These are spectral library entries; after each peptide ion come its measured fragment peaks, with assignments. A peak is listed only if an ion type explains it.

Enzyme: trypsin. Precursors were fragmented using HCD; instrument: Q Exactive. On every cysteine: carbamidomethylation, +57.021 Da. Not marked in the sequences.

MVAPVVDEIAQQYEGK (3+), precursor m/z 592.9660
84.045	24	Imm-E-18
84.081	7	Imm-K-17
86.097	100	Imm-L/I
101.071	9	Imm-Q
102.055	26	Imm-E
104.053	8	Imm-M
129.102	12	y1-18
136.075	20	Imm-Y
197.128	6	PV internal
200.103	7	AQ internal
203.121	21	a2
204.134	22	y2
231.116	7	b2
315.166	9	y3-18
333.175	5	y3
496.239	12	y4
607.267	7	y5-17
624.297	8	y5
735.332	9	y6-17
752.355	6	y6
823.393	19	y7
841.412	8	b8
936.474	7	y8
Estimated probability: 0.99

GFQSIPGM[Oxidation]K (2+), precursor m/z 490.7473
70.066	6	Imm-P
84.045	29	Imm-Q-17
86.097	23	Imm-L/I
101.071	49	Imm-Q
120.081	48	Imm-F
129.102	8	y1-18
147.113	3	y1
155.081	2	PG internal
177.102	97	a2
198.087	12	QS-18 internal
205.097	23	b2
216.098	2	QS internal
276.135	5	y2-18
287.172	3	y3-64
294.147	10	y2
302.116	8	PGM[Oxidation] internal
333.156	5	b3
351.168	5	y3
379.696	14	y7-18^2+
380.191	2	y7-17^2+
384.223	53	y4-64
402.176	13	b4-18
420.187	5	b4
448.221	100	y4
497.306	2	y5-64
561.305	6	y5
584.342	9	y6-64
648.338	14	y6
759.366	4	y7-17
Estimated probability: 0.99

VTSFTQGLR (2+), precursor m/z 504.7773
72.081	100	Imm-V
74.061	3	Imm-T
86.097	19	Imm-L/I
120.081	16	Imm-F
161.092	3	TS-28 internal
173.128	63	a2
175.119	22	y1
183.113	14	b2-18
189.087	3	TS internal
201.123	38	b2
270.144	5	b3-18
345.224	9	y3
395.710	5	y7-18^2+
473.284	5	y4
574.331	36	y5
721.397	19	y6
790.426	4	y7-18
808.427	54	y7
909.471	10	y8
Estimated probability: 0.99